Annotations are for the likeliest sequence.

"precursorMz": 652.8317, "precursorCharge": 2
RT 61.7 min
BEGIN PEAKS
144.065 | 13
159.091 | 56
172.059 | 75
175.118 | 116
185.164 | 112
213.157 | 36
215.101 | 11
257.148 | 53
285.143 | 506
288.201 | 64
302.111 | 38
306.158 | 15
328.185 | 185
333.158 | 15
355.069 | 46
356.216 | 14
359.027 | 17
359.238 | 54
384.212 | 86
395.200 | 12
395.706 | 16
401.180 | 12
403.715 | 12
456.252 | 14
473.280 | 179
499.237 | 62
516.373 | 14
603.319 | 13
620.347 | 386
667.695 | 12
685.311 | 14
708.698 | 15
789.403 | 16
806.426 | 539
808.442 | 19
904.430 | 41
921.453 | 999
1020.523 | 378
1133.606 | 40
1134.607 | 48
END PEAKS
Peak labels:
175.118  y1 +R
288.201  y2 +L
359.238  y3 +A
473.280  y4 +N
620.347  y5 +F
806.426  y6 +W
403.715  y6²⁺
921.453  y7 +D
1020.523  y8 +V
1133.606  y9 +I
172.059  b1 +[+42.0106]-E
285.143  b2 +I
384.212  b3 +V
499.237  b4 +D
685.311  b5 +W
456.252  y4-NH3
603.319  y5-NH3
789.403  y6-NH3
395.200  y6-NH3²⁺
904.430  y7-NH3
144.065  a1
257.148  a2
356.216  a3
185.164  IV-CO internal
213.157  IV internal
215.101  VD internal
302.111  DW internal
328.185  IVD internal
401.180  VDW internal
159.091  Imm-W
1134.607  y9+i
First choice: [+42.0106]-EIVDWFNALR
ID confidence: 0.99
Formula: C61H89N15O17 | Mass error: -5.5 ppm | Share of listed intensity explained: 96% | Neutral mass: 1303.649 Da | Residues whose order the peaks leave open: none

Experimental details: organism=Homo sapiens. Enzyme: trypsin. Fragmentation used: HCD.